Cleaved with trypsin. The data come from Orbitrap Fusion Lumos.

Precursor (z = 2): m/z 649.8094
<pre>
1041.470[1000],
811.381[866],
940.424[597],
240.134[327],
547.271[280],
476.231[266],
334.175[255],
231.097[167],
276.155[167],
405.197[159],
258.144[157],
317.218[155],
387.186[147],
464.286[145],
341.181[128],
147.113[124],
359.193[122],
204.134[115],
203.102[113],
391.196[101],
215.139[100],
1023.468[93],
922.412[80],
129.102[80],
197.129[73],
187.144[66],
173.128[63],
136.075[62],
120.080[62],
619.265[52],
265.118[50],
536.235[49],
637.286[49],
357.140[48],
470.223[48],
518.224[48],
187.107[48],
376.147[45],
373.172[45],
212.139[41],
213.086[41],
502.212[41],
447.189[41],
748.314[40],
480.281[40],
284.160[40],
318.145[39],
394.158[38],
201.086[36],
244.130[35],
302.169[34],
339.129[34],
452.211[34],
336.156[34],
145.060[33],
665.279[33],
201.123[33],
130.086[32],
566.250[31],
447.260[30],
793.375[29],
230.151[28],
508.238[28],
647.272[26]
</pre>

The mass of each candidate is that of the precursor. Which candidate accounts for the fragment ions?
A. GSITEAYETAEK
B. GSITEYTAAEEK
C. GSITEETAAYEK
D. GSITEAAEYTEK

B, sequence GSITEYTAAEEK. Matched b and y ions: 9 for A, 12 for B, 9 for C and 10 for D.

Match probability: 0.99
Marked peaks: y1-H2O at 129.10 | y1-NH3 at 130.09 | Imm-Y at 136.08 | b2 at 145.06 | y1 at 147.11 | int. SI-CO at 173.13 | int. IT-CO at 187.14 | int. IT-H2O at 197.13 | int. AE at 201.09 | int. SI at 201.12 | int. TE-CO at 203.10 | int. TE-H2O at 213.09 | int. IT at 215.14 | a3 at 230.15 | int. TE at 231.10 | b3-H2O at 240.13 | int. TAA at 244.13 | b3 at 258.14 | int. YT at 265.12 | y2 at 276.16 | int. SIT-H2O at 284.16 | int. SIT at 302.17 | int. YTA-H2O at 318.15 | int. YTA at 336.16 | b4-H2O at 341.18 | b4 at 359.19 | int. TAAE at 373.17 | int. TEY-H2O at 376.15 | y3-H2O at 387.19 | int. TEY at 394.16 | y3 at 405.20 | b5-H2O at 470.22 | y4 at 476.23 | y5 at 547.27 | y7-H2O at 793.38 | y7 at 811.38 | y8-H2O at 922.41 | y8 at 940.42 | b10 at 1023.47 | y9 at 1041.47